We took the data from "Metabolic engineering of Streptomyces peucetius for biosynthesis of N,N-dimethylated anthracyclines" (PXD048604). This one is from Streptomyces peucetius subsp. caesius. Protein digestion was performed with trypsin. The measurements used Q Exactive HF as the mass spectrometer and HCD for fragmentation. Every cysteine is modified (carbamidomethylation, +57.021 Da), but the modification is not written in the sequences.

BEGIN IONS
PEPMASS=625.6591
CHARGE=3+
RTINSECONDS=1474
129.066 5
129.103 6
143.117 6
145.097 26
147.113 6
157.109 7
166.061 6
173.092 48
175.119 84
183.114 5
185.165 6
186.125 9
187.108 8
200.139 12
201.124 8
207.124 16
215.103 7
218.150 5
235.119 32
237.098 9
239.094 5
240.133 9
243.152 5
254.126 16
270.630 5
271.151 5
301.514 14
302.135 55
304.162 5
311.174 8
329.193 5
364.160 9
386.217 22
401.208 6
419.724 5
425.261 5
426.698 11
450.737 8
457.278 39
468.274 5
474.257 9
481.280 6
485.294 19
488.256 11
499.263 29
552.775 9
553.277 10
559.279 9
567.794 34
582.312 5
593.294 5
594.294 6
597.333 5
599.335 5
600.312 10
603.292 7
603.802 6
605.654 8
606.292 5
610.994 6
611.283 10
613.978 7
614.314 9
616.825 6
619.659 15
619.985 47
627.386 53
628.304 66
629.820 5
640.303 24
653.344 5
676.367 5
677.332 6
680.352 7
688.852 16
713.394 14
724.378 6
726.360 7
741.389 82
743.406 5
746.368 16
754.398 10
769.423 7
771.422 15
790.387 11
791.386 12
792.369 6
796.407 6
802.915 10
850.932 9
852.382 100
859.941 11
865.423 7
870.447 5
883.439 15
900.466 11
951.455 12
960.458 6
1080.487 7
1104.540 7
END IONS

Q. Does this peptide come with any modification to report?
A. No, none to report.

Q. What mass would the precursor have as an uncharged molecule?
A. The calculation (m/z − 1.00728) × 3 returns 1873.955 Da.

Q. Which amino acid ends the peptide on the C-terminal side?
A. The residue is arginine (R).

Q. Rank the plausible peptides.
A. NRLDEIPHETANPGRR (0.99)

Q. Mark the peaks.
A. TA-CO internal at 145.097 | y1-H2O at 157.109 | TA internal at 173.092 | y1 at 175.119 | PH-CO internal at 207.124 | PH internal at 235.119 | y4^2 at 243.152 | b2-NH3 at 254.126 | b2 at 271.151 | ETA internal at 302.135 | PHE internal at 364.160 | y7^2 at 386.217 | b7^2 at 419.724 | y8^2 at 450.737 | y4-NH3 at 468.274 | y4 at 485.294 | b8^2 at 488.256 | b4 at 499.263 | b9^2 at 552.775 | b9^2+i at 553.277 | y10-NH3^2 at 559.279 | y10^2 at 567.794 | y5-NH3 at 582.312 | b10-H2O^2 at 594.294 | y5 at 599.335 | a5 at 600.312 | b10^2 at 603.292 | b5-NH3 at 611.283 | p-H2O^3 at 619.659 | p-NH3^3 at 619.985 | b5 at 628.304 | b11-H2O^2 at 629.820 | y6-NH3 at 653.344 | y12-NH3^2 at 680.352 | y12^2 at 688.852 | a6 at 713.394 | b6 at 741.389 | y13^2 at 746.368 | y7-NH3 at 754.398 | y7 at 771.422 | y14^2 at 802.915 | b15^2 at 850.932 | y8-NH3 at 883.439 | y8 at 900.466 | b9 at 1104.540

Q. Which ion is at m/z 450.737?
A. Assignment for m/z 450.737: y8^2, i.e. the last 8 residues (ETANPGRR), charge 2+.

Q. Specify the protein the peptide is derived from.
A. Insulinase family protein (OGH68_27900, A0ABY6IIH3), residues 140 to 155.

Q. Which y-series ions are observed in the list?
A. y1, y4, y5, y7, y8, y10, y12, y13 and y14.